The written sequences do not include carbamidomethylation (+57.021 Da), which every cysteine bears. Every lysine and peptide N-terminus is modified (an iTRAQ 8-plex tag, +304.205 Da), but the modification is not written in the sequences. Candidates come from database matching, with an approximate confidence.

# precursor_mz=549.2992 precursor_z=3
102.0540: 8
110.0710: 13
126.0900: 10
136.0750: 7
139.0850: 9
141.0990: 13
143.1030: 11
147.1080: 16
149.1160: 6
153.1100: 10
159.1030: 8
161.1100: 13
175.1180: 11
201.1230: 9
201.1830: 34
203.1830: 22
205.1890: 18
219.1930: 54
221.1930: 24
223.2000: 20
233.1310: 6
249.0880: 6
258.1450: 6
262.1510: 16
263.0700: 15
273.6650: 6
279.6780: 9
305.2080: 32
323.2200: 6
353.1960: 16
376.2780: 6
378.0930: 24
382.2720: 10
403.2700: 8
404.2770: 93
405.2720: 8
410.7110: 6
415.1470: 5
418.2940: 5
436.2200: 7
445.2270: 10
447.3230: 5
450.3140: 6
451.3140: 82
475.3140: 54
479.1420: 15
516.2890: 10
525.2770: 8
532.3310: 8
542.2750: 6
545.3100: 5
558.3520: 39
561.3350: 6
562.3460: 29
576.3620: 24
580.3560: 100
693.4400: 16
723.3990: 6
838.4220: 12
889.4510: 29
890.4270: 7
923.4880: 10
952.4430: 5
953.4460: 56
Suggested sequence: VATM[Oxidation]DDIEK
ID confidence: confident, 99%
PTMs: oxidation on M4
Elemental formula: C56[13C]14H120N16[15N]2O24S
Calculated monoisotopic mass: 1644.8854 Da
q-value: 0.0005
Organism: Phaeodactylum tricornutum
Residues the ladder does not order: none
Peak identities: 102.0540 [immonium E] | 249.0880 [internal TM[Oxidation]] | 305.2080 [whole tag] | 378.0930 [internal M[Oxidation]DD] | 404.2770 [b1] | 447.3230 [a2] | 451.3140 [y1] | 475.3140 [b2] | 479.1420 [internal TM[Oxidation]DD] | 558.3520 [b3-H2O] | 562.3460 [y2-H2O] | 576.3620 [b3] | 580.3560 [y2] | 693.4400 [y3] | 723.3990 [b4] | 838.4220 [b5] | 889.4510 [b6-CH4SO] | 923.4880 [y5] | 953.4460 [b6]

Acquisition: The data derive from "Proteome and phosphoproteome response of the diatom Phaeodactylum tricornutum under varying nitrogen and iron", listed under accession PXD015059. The sample comes from Phaeodactylum tricornutum. Sample conditions: material: cells. The protease used was trypsin. The instrument used was LTQ Orbitrap Velos.